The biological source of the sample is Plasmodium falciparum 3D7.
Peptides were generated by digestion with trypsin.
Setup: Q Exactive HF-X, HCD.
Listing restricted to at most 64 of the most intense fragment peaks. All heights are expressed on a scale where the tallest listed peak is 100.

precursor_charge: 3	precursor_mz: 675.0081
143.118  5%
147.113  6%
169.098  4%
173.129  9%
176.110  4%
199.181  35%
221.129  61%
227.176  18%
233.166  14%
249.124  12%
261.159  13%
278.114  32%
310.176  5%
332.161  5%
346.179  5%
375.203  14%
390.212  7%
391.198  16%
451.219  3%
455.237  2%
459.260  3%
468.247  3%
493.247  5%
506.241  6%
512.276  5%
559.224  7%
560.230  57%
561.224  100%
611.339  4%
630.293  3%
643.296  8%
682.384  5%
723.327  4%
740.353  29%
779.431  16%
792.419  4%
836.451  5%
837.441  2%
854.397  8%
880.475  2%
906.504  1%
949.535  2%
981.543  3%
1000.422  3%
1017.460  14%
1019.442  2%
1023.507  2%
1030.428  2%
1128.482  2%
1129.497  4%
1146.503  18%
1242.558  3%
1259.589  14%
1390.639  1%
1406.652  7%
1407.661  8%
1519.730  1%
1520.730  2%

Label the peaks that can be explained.
147.113 [y1] | 261.159 [y2] | 375.203 [y3] | 506.241 [y4] | 643.296 [y5] | 740.353 [y6] | 854.397 [y7] | 1017.460 [y8] | 1146.503 [y9] | 1259.589 [y10] | 630.293 [y10++] | 1406.652 [y11] | 1519.730 [y12] | 227.176 [b2] | 723.327 [y6-NH3] | 1128.482 [y9-H2O] | 1242.558 [y10-NH3] | 199.181 [a2] | 391.198 [internal LYN] | 1407.661 [y11 M+1] | 1520.730 [y12 M+1]

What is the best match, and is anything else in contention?
  ILYNLFLEYNPHMNNK - 0.99

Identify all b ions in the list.
b2.

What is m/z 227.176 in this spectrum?
The identity of the m/z 227.176 peak is b2: the first 2 residues (IL), charge 1+.

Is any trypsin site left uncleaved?
None present.

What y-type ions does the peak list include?
y1, y2, y3, y4, y5, y6, y7, y8, y9, y10, y11 and y12.